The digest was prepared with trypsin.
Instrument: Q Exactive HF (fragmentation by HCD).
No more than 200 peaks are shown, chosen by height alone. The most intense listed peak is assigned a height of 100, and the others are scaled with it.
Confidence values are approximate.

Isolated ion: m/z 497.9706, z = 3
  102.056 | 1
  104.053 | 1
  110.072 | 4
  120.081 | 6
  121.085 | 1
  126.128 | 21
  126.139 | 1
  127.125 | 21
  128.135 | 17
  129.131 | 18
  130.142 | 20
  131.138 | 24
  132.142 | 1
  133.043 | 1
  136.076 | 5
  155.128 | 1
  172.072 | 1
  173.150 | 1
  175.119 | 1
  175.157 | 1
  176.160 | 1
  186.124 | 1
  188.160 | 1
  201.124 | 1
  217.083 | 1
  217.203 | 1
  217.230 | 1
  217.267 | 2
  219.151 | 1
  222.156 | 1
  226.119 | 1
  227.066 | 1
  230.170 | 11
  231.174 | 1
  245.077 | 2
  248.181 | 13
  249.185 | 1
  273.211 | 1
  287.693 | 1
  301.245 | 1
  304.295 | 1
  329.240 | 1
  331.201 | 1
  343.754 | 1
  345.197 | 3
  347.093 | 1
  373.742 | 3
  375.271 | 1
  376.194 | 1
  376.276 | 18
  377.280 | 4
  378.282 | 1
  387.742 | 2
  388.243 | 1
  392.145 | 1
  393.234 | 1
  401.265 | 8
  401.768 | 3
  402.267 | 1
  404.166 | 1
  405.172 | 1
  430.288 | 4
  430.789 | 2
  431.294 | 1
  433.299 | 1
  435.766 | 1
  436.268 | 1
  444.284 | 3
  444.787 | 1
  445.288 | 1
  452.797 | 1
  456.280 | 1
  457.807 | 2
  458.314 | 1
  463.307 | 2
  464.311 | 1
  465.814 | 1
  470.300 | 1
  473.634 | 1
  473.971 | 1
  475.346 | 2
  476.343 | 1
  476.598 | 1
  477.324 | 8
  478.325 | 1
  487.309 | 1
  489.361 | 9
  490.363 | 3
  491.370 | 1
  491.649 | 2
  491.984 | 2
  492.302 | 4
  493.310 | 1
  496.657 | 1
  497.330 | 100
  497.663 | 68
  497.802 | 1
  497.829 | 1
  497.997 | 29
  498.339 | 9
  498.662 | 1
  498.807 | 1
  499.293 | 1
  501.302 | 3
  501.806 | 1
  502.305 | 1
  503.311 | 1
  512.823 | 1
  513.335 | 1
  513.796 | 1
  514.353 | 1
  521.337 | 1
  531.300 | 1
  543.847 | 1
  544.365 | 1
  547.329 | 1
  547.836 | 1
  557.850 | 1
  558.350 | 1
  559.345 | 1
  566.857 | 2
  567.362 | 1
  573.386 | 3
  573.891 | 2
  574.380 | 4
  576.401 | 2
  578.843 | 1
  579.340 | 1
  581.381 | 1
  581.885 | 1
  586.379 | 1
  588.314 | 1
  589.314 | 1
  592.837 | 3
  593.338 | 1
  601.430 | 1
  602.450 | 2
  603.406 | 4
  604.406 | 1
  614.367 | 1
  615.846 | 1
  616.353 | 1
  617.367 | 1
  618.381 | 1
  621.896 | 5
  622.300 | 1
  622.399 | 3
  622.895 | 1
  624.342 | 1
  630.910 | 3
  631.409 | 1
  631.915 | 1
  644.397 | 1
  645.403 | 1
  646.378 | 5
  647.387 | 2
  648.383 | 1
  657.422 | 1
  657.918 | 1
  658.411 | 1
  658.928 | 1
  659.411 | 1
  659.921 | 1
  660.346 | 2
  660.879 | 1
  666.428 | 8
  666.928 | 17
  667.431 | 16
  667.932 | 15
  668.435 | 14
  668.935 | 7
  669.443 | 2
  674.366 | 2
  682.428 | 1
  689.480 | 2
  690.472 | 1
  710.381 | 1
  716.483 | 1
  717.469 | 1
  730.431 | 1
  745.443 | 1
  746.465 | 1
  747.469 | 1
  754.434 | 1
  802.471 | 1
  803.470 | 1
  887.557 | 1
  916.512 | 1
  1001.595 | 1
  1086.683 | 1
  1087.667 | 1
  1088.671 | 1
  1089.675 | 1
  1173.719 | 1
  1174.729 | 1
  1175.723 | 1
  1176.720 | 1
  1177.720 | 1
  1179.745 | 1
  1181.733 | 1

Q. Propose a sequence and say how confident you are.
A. (tmt)-YVPGVGNVTK(tmt) (99%)

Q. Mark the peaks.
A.
131.138 reporter ion
127.125 reporter ion
126.128 reporter ion
130.142 reporter ion
129.131 reporter ion
376.276 y1+
128.135 reporter ion
230.170 whole tag
477.324 y2+
136.076 Imm-Y
646.378 b4+
492.302 b2+
377.280 y1+ iso1
647.387 b4+ iso1
478.325 y2+ iso1
745.443 b5+
730.431 y5-NH3+
916.512 b7+
802.471 b6+
132.142 reporter ion iso1
393.234 b1+
231.174 whole tag iso1
493.310 b2+ iso1
618.381 a4+
803.470 b6+ iso1
378.282 y1+ iso2

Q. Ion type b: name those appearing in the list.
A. b1, b2, b4, b5, b6 and b7.

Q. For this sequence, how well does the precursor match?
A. Calculation gives m/z 497.9694, hence an error of +2.5 ppm.

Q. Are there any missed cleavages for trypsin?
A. No missed sites.

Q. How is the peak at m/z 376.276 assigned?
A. The signal at m/z 376.276 is annotated y1+: the last residue (K), charge 1+.